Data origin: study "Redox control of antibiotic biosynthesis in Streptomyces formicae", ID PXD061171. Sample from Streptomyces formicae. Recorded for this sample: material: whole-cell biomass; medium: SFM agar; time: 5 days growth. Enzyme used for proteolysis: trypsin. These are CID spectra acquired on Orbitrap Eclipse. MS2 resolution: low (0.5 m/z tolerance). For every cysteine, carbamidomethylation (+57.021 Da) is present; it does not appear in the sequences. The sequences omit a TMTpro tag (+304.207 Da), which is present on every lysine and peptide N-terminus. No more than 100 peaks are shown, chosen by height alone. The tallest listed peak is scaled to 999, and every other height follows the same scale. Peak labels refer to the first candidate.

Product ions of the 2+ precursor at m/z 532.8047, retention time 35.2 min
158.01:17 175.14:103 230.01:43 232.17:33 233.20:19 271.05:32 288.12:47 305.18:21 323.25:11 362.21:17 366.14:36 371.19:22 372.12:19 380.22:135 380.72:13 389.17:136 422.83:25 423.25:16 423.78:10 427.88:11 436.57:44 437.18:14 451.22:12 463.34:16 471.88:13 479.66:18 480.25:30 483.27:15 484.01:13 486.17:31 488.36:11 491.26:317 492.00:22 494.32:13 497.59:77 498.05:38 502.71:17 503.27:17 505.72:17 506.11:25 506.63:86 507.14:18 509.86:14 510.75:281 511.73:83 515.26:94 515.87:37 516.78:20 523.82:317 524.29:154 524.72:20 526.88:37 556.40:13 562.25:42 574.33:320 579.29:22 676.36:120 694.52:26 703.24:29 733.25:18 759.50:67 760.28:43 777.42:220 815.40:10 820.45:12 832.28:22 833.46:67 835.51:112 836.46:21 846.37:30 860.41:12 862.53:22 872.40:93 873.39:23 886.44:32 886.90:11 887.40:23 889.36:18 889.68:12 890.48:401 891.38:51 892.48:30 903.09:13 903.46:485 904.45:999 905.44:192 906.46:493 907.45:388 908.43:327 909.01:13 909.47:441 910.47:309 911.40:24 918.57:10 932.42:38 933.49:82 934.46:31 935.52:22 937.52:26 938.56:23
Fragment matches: y1 +R = 175.14, y2 +L = 288.12, y3 +T = 389.17, y5 +AN = 574.33, b2 +GE = 491.26, b3 +A = 562.25, b4 +N = 676.36, b5 +T = 777.42, b6 +L = 890.48, y3-H2O = 371.19, y4-NH3 = 486.17, b6-H2O = 872.40, a6 = 862.53, parent-H2O²⁺ = 523.82, b6 iso1 = 891.38
Top hit: GEANTLR
Posterior probability: 99%
Mods: only the fixed ones
Molecular formula: C38[13C]7H78N12[15N]2O15
Calculated mass: 1063.5947 Da
Precursor mass error: +0.2 ppm
Matched intensity: 26%
Bonds covered: 5 of 6
Measured neutral mass: 1063.595 Da
Order not fixed by the main ion series: G1-E2